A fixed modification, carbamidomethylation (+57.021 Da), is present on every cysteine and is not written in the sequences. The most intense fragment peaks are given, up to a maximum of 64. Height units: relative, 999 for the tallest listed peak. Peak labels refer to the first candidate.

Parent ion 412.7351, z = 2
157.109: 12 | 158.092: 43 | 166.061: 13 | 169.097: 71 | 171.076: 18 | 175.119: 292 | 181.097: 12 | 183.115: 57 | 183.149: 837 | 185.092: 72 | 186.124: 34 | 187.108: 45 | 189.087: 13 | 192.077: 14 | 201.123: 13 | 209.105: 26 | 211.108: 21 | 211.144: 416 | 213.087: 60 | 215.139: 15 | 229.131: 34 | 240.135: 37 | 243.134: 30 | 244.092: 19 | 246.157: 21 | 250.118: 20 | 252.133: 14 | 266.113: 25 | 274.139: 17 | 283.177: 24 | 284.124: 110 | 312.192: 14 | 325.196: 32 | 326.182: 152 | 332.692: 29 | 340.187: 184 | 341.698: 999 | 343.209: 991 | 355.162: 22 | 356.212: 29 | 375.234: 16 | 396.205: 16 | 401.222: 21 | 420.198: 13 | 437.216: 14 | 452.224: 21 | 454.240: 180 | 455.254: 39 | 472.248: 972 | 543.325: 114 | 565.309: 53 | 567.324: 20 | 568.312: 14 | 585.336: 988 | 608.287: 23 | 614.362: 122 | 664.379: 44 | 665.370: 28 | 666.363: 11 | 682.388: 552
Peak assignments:
y1 +R	175.119
y2 +A	246.157
y3 +P	343.209
y4 +E	472.248
y5 +L	585.336
y6 +P	682.388
y6^2+	341.698
b3 +AAP	240.135
y1-H2O	157.109
y1-NH3	158.092
y2-NH3	229.131
y3-H2O	325.196
y3-NH3	326.182
y4-H2O	454.240
y5-H2O	567.324
y5-NH3	568.312
y6-H2O	664.379
y6-H2O^2+	332.692
internal-AP	169.097
internal-PL-CO	183.149
internal-PL	211.144
internal-LE-CO	215.139
internal-LE	243.134
internal-PLE	340.187
Rank 1: AAPLEPAR, 0.99
PTMs: none
Error: +0.5 ppm
Explained intensity: 85%
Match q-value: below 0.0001
Neutral mass: 823.456 Da
Residues the ladder does not order: none
Likely interfering peptide: DPAAPTVR (2+, m/z 413.72): b2 213.087, b3 284.124, b4 355.162, y3 375.234, y5 543.325, y6 614.362

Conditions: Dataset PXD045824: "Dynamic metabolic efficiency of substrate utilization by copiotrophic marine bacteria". Species listed for the study: Alteromonas macleodii and Ruegeria pomeroyi DSS-3. Two copiotrophic marine bacteria, Ruegeria pomeroyi DSS-3 and Alteromonas macleodii MIT1002, were grown in batch culture on glucose, acetate, or both at equal carbon equivalents. Growth, uptake, respiration and gene and protein expression were followed through the growth cycle to understand determinants of bacterial growth and carbon use efficiency. Proteomes of biological triplicates were measured by label-free LC-MS/MS. Recorded for this sample: strain: DSS-3; material: cells; medium: acetate. Digested with trypsin. Spectrometer: Orbitrap Fusion.